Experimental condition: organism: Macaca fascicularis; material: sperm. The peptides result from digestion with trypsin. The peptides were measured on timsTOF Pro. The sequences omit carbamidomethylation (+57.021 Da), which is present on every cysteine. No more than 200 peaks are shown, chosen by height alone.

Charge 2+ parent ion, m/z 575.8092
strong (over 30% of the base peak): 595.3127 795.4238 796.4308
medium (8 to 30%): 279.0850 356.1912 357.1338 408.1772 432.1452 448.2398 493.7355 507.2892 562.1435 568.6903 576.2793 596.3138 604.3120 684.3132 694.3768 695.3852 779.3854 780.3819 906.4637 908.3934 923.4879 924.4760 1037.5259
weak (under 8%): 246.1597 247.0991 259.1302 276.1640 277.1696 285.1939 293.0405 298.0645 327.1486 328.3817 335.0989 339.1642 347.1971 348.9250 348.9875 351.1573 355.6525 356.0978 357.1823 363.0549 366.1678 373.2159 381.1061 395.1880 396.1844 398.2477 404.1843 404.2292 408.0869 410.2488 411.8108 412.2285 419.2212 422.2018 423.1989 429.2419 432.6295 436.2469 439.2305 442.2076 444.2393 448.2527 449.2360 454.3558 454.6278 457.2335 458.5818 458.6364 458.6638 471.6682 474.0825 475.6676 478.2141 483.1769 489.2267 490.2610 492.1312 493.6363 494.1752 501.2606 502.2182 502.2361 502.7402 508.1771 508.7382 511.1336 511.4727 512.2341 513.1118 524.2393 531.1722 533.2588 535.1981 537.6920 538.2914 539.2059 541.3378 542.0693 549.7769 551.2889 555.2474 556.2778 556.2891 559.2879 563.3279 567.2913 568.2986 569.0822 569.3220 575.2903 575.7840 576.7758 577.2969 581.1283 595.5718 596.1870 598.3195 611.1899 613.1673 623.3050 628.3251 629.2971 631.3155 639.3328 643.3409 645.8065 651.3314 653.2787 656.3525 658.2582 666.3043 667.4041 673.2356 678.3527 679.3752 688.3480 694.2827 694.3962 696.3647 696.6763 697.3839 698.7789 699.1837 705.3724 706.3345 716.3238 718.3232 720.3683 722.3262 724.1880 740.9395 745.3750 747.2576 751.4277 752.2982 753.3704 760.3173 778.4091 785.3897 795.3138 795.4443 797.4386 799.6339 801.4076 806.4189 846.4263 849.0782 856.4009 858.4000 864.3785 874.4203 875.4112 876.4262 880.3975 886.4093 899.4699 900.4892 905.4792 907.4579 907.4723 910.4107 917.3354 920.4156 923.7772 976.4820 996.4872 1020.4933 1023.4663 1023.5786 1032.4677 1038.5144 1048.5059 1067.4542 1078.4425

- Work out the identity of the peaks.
  y2 +TR 276.1640
y3 +A 347.1971
y4 +T 448.2527
y5 +F 595.3127
y6 +V 694.3962
y7 +T 795.4443
y8 +Q 923.4879
y9 +N 1037.5259
b3 +LNQ 356.1912
b4 +T 457.2335
b9 976.4820
y7-NH3 778.4091
y8-H2O 905.4792
y8-NH3 906.4637
y9-NH3 1020.4933
b3-NH3 339.1642
b4-H2O 439.2305
b5-H2O 538.2914
a4 429.2419
precursor-NH3^2 567.2913
int. TVFT 449.2360
y5 isotope 596.3138
y8-NH3 isotope 907.4723

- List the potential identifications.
  1. LNQTVFTATR: confident

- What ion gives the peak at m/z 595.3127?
  m/z 595.3127, ion y5, the last 5 residues (FTATR), charge 1+.